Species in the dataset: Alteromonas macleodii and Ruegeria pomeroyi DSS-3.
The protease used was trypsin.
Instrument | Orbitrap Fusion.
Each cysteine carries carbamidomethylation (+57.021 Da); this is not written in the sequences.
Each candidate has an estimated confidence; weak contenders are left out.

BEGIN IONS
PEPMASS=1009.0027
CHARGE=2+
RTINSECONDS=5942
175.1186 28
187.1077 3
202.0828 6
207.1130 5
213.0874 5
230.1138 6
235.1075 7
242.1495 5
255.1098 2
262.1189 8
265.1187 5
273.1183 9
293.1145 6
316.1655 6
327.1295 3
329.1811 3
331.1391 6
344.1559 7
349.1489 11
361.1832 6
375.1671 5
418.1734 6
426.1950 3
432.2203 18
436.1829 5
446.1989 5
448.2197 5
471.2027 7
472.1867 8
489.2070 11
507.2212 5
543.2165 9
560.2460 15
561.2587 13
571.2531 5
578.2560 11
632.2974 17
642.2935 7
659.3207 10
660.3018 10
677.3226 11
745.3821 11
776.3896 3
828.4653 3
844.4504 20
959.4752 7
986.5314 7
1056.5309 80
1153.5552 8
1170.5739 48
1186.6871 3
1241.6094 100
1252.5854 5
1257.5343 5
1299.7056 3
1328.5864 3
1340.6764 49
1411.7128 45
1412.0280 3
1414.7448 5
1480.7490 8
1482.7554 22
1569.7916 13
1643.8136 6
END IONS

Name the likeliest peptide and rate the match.
VSFNSAAVANPDVIAEAADR, probability 0.99

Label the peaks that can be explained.
175.1186 y1+; 361.1832 y3+; 432.2203 y4+; 561.2587 y5+; 632.2974 y6+; 745.3821 y7+; 844.4504 y8+; 959.4752 y9+; 1056.5309 y10+; 1170.5739 y11+; 1241.6094 y12+; 1340.6764 y13+; 1411.7128 y14+; 1482.7554 y15+; 1569.7916 y16+; 187.1077 b2+; 448.2197 b4+; 677.3226 b7+; 776.3896 b8+; 273.1183 y2-NH3+; 344.1559 y3-NH3+; 1153.5552 y11-NH3+; 316.1655 b3-H2O+; 659.3207 b7-H2O+; 660.3018 b7-NH3+; 202.0828 internal NS; 207.1130 internal SF-CO; 213.0874 internal PD; 230.1138 internal SAA; 235.1075 internal SF; 242.1495 internal AAV; 262.1189 internal FN; 327.1295 internal NPD; 329.1811 internal SAAV; 331.1391 internal SFN-H2O; 349.1489 internal SFN; 426.1950 internal NPDV; 436.1829 internal SFNS

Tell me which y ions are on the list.
y1, y3, y4, y5, y6, y7, y8, y9, y10, y11, y12, y13, y14, y15 and y16.